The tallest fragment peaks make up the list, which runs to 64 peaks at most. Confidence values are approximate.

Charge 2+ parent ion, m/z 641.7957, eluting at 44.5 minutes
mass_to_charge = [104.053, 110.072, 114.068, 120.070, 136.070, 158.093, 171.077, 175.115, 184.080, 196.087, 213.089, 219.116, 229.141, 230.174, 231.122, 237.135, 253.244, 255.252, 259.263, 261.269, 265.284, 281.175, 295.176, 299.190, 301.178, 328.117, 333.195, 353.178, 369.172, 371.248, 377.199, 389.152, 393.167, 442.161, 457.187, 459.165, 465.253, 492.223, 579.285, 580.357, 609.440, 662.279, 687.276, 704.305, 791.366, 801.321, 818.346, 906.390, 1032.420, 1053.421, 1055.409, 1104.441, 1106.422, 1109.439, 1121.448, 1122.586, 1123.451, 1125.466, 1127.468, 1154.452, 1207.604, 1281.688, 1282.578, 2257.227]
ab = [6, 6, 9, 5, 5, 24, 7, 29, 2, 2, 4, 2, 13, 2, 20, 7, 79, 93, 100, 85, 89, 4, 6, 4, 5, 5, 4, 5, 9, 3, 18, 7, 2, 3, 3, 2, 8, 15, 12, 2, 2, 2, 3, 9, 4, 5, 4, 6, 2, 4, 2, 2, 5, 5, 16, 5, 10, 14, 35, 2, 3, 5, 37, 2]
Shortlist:
1) [+304.2071]-C[+57.0215]NPDDMAR (confidence 90%)
PTMs: a TMTpro tag on the N-terminus and carbamidomethylation on C1
Calculated mass: 1281.5766 Da
Mass error: +0.2 ppm
Explained intensity: 17%
Bonds covered: 4 of 7
Protein's organism: Cricetulus griseus
Order not shown by the fragments: P3-D4, M6-R8
What each peak is: {"immonium M": 104.053, "y1-NH3+": 158.093, "y3+": 377.199, "b1+": 465.253, "y4+": 492.223, "b2+": 579.285, "y6-NH3+": 687.276, "y6+": 704.305, "b4+": 791.366, "y7-NH3+": 801.321, "y7+": 818.346, "b5+": 906.390, "parent+": 1282.578}

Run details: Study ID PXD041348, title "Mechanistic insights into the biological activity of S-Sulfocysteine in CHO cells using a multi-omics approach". In terms of species, the sample is from Cricetulus griseus. Recorded for this sample: run type: fraction series; strain: CHO-K1 GS; material: cells; extract: tryptic peptides, high pH reversed-phase fraction; fraction: fraction 1. Proteins were cut into peptides with trypsin. Mass spectrometer used: timsTOF Pro.